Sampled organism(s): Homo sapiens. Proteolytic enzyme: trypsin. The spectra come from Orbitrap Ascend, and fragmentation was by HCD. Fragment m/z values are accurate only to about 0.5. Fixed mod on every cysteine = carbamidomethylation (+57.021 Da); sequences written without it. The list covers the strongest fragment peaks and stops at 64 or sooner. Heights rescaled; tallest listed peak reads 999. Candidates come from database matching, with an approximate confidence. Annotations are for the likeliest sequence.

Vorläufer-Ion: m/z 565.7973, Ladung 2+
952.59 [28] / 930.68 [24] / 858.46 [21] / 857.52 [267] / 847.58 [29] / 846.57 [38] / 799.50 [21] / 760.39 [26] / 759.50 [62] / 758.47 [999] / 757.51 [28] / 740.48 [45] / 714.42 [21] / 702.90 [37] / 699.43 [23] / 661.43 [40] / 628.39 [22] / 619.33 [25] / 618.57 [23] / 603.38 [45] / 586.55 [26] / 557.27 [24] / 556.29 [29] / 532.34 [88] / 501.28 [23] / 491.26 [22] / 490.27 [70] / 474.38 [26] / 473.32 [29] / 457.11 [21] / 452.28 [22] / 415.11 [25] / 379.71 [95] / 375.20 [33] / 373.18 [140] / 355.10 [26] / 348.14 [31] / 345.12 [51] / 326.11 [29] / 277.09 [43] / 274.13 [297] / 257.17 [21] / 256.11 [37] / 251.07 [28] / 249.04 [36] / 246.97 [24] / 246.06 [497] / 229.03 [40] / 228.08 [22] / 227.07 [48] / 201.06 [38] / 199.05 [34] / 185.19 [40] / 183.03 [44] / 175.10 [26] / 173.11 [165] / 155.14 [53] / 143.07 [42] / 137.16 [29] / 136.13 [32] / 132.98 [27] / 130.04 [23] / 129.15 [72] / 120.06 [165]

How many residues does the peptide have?
Peptide length = 9 residues.

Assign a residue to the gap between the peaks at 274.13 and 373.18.
Taking the difference yields 99.05, in agreement with valine (V), residue mass 99.07.

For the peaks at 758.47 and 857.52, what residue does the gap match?
Spacing 99.05 -> valine (V), residue mass 99.07.

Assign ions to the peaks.
185.19 (y1 +R(+10)), 532.34 (y4 +VTF), 661.43 (y5 +E), 758.47 (y6 +P), 379.71 (y6^2), 857.52 (y7 +V), 274.13 (b2 +CL), 373.18 (b3 +V), 799.50 (b7), 740.48 (y6-H2O), 952.59 (y8-H2O), 256.11 (b2-H2O), 452.28 (b4-H2O), 246.06 (a2), 120.06 (immonium F), 759.50 (y6 13C), 858.46 (y7 13C)

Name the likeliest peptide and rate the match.
CLVPEVTFR(+10)
Est. probability: 0.99
Runners-up: n/a